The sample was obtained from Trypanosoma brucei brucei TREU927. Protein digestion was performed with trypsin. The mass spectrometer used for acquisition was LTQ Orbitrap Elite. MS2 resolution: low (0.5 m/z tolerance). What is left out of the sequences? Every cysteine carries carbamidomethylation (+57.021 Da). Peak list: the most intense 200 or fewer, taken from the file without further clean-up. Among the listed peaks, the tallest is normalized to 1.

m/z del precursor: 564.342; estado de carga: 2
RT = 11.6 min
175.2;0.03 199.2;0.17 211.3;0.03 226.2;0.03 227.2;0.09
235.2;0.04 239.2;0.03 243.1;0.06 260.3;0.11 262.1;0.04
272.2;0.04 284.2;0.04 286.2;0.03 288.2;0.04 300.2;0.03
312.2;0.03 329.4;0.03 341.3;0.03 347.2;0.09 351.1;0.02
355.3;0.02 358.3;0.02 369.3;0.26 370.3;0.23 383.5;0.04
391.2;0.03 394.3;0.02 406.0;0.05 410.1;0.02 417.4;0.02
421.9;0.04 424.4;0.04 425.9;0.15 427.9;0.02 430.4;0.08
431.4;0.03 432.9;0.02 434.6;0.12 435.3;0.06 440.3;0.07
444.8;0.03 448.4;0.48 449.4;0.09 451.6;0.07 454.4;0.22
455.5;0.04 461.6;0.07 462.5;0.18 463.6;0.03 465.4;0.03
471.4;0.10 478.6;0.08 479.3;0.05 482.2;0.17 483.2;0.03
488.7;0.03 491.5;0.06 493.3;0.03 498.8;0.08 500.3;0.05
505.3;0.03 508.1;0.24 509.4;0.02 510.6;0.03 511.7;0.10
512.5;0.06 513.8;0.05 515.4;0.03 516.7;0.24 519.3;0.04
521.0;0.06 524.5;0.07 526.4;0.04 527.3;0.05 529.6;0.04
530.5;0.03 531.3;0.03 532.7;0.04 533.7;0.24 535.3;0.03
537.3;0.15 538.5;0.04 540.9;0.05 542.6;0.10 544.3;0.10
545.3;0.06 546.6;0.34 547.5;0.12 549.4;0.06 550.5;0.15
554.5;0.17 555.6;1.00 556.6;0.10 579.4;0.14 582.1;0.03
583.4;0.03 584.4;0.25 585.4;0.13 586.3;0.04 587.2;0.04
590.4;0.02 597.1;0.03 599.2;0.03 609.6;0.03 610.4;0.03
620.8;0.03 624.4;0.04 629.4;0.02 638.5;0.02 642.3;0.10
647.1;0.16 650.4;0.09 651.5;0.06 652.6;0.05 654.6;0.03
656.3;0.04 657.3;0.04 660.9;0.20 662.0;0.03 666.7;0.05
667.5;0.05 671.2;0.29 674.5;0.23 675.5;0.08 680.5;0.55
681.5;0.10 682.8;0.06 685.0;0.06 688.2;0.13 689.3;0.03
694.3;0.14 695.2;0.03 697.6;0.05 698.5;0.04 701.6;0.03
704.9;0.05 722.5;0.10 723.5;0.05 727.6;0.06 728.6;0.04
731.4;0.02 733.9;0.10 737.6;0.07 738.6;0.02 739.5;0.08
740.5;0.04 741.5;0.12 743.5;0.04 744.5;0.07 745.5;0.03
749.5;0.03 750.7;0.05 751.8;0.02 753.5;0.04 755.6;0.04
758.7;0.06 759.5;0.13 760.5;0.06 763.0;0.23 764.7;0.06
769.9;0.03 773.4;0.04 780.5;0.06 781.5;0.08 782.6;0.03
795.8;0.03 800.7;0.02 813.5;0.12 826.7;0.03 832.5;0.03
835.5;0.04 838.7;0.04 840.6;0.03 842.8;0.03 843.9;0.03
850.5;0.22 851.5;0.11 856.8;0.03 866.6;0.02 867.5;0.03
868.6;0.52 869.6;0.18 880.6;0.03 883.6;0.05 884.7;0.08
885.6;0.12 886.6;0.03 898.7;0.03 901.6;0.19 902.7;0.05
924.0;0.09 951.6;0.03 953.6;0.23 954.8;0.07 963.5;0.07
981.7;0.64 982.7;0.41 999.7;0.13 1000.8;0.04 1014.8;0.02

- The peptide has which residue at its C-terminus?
  Lysine [K].

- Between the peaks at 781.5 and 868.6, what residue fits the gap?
  A gap of 87.1 fits serine (S), residue mass 87.0.

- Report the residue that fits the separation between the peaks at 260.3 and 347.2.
  Difference 86.9, in line with serine (S) (residue mass 87.0).

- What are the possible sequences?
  {"LLARPETSLK": "very high"}

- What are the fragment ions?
  260.3 y2 +LK
347.2 y3 +S
448.4 y4 +T
674.5 y6 +PE
901.6 y8 +AR
508.1 y9^2+ +L
227.2 b2 +LL
454.4 b4 +AR
680.5 b6 +PE
781.5 b7 +T
868.6 b8 +S
981.7 b9 +L
850.5 b8-H2O
199.2 a2
555.6 parent-H2O^2+
449.4 y4 isotope
455.5 b4 isotope
675.5 y6 isotope
681.5 b6 isotope
782.6 b7 isotope
869.6 b8 isotope
902.7 y8 isotope
982.7 b9 isotope

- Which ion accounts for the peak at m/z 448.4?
  The peak at m/z 448.4 is y4: the last 4 residues (TSLK), charge 1+.

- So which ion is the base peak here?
  At m/z 555.6 the ion is parent-H2O^2+, which denotes the whole peptide after loss of water.

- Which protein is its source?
  Enoyl-CoA hydratase/isomerase domain-containing protein (Tb11.01.1910, Q383R4), residues 454 to 463.